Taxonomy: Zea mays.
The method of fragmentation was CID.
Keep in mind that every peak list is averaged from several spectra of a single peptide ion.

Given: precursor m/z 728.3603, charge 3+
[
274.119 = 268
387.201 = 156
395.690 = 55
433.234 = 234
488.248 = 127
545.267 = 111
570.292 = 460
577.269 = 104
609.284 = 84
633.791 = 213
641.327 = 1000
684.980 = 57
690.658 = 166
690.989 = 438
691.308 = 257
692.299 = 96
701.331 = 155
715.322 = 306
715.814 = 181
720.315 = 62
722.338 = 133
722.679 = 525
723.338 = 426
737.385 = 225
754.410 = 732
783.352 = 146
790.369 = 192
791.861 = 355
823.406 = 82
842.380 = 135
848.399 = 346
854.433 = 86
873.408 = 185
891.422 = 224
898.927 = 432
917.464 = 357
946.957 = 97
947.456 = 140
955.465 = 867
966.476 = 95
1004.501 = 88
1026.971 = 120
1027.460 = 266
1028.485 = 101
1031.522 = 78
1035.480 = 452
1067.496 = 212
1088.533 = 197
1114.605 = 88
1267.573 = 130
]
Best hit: LC[+57.0215]LTLHNNEGNYLAHTQGK
Reliability: 99%
Modified residues: carbamidomethylation on C2
Formula: C93H147N29O30S
Cleavages seen: 14 of 18
Residues the ladder does not order: T16-K19
Matched peaks: 274.12 is b2+, 387.20 is b3+, 433.23 is y4+, 488.25 is b4+, 570.29 is y5+, 609.28 is y11++, 633.79 is b11++, 641.33 is y6+, 690.66 is y18+++, 715.32 is b12++, 715.81 is b12++ iso1, 722.34 is prec-H2O+++, 722.68 is prec-NH3+++, 723.34 is y13++, 737.39 is y7-NH3+, 754.41 is y7+, 783.35 is y14-NH3++, 791.86 is y14++, 848.40 is y15++, 898.93 is y16++, 917.46 is y8+, 946.96 is y17-NH3++, 947.46 is y17-NH3++ iso1, 955.47 is y17++, 966.48 is b8+, 1026.97 is y18-NH3++, 1027.46 is y18-NH3++ iso1, 1031.52 is y9+, 1035.48 is y18++, 1088.53 is y10+